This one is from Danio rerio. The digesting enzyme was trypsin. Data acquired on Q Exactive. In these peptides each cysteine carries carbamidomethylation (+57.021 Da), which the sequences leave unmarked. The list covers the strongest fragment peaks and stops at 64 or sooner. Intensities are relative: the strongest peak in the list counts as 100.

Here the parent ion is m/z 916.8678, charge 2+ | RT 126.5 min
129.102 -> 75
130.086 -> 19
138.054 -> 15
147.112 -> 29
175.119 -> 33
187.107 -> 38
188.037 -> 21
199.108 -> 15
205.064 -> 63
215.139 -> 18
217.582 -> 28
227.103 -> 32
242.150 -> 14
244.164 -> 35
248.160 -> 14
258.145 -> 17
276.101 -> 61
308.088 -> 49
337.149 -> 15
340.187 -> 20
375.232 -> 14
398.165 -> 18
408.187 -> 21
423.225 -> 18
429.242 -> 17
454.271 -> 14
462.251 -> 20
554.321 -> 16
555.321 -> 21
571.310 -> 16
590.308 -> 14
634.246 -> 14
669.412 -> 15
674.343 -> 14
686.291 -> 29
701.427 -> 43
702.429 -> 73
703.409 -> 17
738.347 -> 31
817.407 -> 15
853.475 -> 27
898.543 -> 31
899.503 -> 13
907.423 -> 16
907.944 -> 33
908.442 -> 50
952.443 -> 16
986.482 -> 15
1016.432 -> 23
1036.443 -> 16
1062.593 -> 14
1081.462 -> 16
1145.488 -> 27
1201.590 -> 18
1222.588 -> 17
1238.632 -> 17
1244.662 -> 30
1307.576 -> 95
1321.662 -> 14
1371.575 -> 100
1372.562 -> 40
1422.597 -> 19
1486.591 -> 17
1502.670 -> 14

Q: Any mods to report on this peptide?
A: Yes (oxidation on M2 and oxidation on M11).

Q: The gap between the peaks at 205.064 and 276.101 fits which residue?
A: The residue matching the gap of 71.037 is alanine (A), residue mass 71.037.

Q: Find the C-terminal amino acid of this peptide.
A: R = arginine.

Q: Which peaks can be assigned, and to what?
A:
y1: 175.119
y3: 375.232
y6: 738.347
y8: 1016.432
y9: 1145.488
y11: 1371.575
y11^2: 686.291
y12: 1486.591
b2: 205.064
b3: 276.101
y6-CH4SO: 674.343
y11-CH4SO: 1307.576
y12-CH4SO: 1422.597
b5-CH4SO: 398.165

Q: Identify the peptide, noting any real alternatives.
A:
* GM(ox)AADPEEYDM(ox)SELSR: 0.99

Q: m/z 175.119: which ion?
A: m/z 175.119: y1, the last residue (R), charge 1+.